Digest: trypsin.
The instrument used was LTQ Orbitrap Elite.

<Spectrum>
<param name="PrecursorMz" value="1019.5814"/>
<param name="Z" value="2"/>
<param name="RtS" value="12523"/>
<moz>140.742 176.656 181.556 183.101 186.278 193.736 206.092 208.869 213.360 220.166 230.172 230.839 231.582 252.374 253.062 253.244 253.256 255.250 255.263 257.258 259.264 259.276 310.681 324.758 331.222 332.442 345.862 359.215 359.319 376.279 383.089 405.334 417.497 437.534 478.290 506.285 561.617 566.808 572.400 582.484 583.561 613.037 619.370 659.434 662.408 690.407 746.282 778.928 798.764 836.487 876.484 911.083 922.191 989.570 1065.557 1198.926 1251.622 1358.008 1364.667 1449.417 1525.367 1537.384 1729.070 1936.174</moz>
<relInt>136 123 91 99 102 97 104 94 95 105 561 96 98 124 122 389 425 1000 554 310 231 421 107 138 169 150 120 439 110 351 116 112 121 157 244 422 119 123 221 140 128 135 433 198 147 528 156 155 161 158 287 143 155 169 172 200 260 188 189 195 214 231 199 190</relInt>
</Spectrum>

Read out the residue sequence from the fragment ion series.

A precursor at m/z 1019.5814 with charge 2+ means a neutral mass of 2037.148 Da.

Series: y; read from: C-terminus; start: water plus a proton (19.018):
y1 376.279: +357.261 = K(+229.16)
y3 572.400: +196.121 = a gap consistent with P + V
y4 659.434: +87.034 = S
Going from the last y ion to the whole peptide (MH+): 1378.72 = a gap, left open

b ladder (N-terminus first), start = proton (1.007):
b1 359.215: +358.208 = E with the terminal +229.16
b2 506.285: +147.070 = F
b3 619.370: +113.085 = L/I
b4 690.407: +71.037 = A
b5 876.484: +186.077 = W
b6 989.570: +113.086 = L/I

The complement of y 659.434 lies 390.16 from b 989.570: a gap, left open

From these steps alone: (+229.16)-EFLAWL<390.16>S<196.121>K(+229.16). I and L are not distinguished.

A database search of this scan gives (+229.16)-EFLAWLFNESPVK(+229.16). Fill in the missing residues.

390.16 = FNE (calculated 390.154)
196.121 = PV (calculated 196.121)
Peptide mass: 2037.134 Da (calculated).

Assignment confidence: 99%
Peak annotations:
m/z 376.28: y1 +K(+229.16)
m/z 572.40: y3 +PV
m/z 659.43: y4 +S
m/z 359.22: b1 +(+229.16)-E
m/z 506.29: b2 +F
m/z 619.37: b3 +L
m/z 690.41: b4 +A
m/z 876.48: b5 +W
m/z 989.57: b6 +L
m/z 331.22: a1
m/z 478.29: a2
m/z 662.41: a4
m/z 230.17: cleaved tag